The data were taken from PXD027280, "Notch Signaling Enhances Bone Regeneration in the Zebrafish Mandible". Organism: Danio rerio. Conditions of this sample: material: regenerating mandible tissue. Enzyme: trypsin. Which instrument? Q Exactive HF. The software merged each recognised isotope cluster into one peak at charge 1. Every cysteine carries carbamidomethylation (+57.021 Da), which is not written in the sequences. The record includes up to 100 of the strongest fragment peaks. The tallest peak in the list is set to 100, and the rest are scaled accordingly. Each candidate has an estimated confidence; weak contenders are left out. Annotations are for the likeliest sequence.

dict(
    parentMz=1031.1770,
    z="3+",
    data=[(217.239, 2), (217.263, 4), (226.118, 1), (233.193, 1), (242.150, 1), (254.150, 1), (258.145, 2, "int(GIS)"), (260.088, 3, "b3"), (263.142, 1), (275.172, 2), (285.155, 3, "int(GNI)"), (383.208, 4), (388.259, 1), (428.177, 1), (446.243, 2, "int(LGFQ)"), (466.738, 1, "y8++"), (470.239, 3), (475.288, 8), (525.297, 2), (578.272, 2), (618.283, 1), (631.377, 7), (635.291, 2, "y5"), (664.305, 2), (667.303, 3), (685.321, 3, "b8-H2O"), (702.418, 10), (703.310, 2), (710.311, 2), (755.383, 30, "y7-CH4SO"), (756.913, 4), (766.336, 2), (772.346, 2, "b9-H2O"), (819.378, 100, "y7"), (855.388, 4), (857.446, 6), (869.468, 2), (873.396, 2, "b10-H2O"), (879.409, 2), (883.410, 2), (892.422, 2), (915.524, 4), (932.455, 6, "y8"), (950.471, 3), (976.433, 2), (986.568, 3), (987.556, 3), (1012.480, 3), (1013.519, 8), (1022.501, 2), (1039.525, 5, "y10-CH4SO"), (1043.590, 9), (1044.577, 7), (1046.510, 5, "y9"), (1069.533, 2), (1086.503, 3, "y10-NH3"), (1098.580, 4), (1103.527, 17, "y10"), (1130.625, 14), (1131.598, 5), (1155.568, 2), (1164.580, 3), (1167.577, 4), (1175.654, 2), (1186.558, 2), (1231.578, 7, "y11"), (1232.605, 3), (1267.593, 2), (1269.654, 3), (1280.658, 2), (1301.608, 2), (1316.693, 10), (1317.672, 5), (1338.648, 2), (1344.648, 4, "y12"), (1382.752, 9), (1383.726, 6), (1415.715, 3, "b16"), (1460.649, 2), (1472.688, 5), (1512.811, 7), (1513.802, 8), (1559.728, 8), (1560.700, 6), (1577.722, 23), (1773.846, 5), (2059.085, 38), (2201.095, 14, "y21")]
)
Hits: {"SDGISGSVSTPGSGLLGFQLQGNIPSQM[+15.9949]NAR": "90%"}
PTMs: oxidation on M28 | Chemical formula: C129H211N39O47S | Calculated mass: 3090.5040 Da | Precursor mass error: +1.7 ppm | Explained intensity: 40% | Cleavages seen: 10 of 30 | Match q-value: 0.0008 | Protein match: Apolipoprotein Bb, tandem duplicate 1 isoform X1 (apobb.1, A0A8M2B7H0) | Protein positions: 3401-3431 | Taxon: Danio rerio